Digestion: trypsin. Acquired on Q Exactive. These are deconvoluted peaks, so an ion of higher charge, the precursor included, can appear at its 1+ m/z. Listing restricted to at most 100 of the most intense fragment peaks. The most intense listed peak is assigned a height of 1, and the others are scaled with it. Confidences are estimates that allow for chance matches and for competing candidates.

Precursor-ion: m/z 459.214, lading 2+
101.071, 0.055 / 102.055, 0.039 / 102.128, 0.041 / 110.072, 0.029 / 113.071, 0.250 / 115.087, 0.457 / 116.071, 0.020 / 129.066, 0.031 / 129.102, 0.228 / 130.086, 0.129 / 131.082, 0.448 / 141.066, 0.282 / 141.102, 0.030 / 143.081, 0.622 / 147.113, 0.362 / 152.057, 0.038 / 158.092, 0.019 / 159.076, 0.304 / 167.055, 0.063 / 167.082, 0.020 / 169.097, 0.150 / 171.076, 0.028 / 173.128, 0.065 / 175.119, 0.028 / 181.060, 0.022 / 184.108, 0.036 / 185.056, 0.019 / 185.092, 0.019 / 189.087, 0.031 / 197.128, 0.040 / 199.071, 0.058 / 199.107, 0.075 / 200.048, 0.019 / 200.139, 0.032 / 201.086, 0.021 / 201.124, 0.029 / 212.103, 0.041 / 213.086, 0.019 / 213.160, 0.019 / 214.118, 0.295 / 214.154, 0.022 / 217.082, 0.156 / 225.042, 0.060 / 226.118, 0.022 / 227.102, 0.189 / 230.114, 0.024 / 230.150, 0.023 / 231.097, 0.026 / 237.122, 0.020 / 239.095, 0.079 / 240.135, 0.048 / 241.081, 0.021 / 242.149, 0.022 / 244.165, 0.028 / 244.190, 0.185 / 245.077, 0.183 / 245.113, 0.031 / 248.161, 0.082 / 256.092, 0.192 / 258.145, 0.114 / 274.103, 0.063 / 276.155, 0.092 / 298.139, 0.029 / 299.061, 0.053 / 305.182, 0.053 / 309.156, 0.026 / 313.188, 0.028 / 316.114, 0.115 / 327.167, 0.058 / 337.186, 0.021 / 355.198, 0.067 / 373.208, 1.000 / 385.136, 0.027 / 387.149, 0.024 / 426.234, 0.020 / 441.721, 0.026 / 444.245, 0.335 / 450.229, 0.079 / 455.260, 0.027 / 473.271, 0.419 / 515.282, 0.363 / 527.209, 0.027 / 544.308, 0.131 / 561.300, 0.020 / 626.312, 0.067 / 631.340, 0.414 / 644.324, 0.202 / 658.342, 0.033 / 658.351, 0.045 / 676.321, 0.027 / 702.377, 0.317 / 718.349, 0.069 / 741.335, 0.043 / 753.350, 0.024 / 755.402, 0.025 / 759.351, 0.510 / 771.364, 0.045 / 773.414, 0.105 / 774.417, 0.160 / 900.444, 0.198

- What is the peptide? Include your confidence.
  GTDEAAPEK, firm, 99%

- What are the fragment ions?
  147.113 y1, 276.155 y2, 373.208 y3, 444.245 y4, 515.282 y5, 258.145 y5++, 644.324 y6, 759.351 y7, 159.076 b2, 274.103 b3, 129.102 y1-H2O, 130.086 y1-NH3, 355.198 y3-H2O, 426.234 y4-H2O, 626.312 y6-H2O, 741.335 y7-H2O, 141.066 b2-H2O, 256.092 b3-H2O, 385.136 b4-H2O, 527.209 b6-H2O, 131.082 a2, 115.087 internal-AA-CO, 141.102 internal-AP-CO, 143.081 internal-AA, 169.097 internal-AP, 189.087 internal-TD-CO, 199.071 internal-TD-H2O, 199.107 internal-PE-CO, 201.086 internal-EA, 217.082 internal-TD, 227.102 internal-PE, 240.135 internal-AAP, 245.077 internal-DE, 298.139 internal-APE, 316.114 internal-DEA, 387.149 internal-DEAA, 102.055 immonium E

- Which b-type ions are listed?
  b2 and b3.